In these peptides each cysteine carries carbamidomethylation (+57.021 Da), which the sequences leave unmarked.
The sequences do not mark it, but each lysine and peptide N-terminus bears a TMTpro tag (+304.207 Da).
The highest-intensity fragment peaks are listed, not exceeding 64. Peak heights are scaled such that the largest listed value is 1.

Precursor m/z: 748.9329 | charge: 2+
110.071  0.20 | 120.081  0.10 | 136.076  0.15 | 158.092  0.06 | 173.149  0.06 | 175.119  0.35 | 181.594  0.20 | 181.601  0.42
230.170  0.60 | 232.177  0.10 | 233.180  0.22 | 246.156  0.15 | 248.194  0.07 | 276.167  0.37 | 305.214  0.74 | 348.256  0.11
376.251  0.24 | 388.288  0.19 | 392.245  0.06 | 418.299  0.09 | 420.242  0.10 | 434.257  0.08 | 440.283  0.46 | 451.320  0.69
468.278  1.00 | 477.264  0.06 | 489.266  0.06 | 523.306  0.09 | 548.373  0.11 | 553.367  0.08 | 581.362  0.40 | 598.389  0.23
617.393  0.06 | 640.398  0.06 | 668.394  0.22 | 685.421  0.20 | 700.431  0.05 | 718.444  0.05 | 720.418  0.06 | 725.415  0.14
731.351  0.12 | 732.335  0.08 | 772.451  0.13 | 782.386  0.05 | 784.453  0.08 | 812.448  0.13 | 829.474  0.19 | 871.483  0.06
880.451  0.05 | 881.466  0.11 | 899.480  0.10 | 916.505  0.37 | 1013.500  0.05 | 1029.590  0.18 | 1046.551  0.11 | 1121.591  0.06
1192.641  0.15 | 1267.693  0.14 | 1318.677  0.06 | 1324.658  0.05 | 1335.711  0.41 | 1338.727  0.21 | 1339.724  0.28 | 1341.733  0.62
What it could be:
- YISGSSFK (very strong, 99%)
Monoisotopic mass: 1495.8532 Da; Error: -1.3 ppm; Matched intensity: 48%; Backbone bonds with an ion: 7 of 7; Protein: Estradiol 17 beta-dehydrogenase 5 (Akr1c6, P70694); Location: 305-312; Taxon: Mus musculus; Neutral mass: 1495.851 Da
Assigned peaks: 120.081 -> imm. F | 136.076 -> imm. Y | 305.214 -> intact tag | 440.283 -> a1 | 451.320 -> y1 | 468.278 -> b1 | 553.367 -> a2 | 581.362 -> b2 | 598.389 -> y2 | 640.398 -> a3 | 668.394 -> b3 | 685.421 -> y3 | 725.415 -> b4 | 772.451 -> y4 | 784.453 -> a5 | 812.448 -> b5 | 829.474 -> y5 | 871.483 -> a6 | 881.466 -> b6-H2O | 899.480 -> b6 | 916.505 -> y6 | 1029.590 -> y7 | 1046.551 -> b7

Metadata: The sample derives from Mus musculus. Mouse liver proteins digested with trypsin, peptides labelled with TMTpro 16-plex, pooled 1:1 across channels, C18 SPE; Orbitrap Eclipse LC-MS with hrMS2, SPS-MS3 or RTS-MS3 acquisition, with or without FAIMS. Recorded for this sample: material: liver; mixed channels: liver from 8 mouse strains (129S1/SvImJ, A/J, C57BL/6J, CAST/EiJ, NOD/ShiLtJ, NZO/HlLtJ, PWK/PhJ, WSB/EiJ). Digestion was done with trypsin. MS instrument: Orbitrap Eclipse | fragmentation: HCD.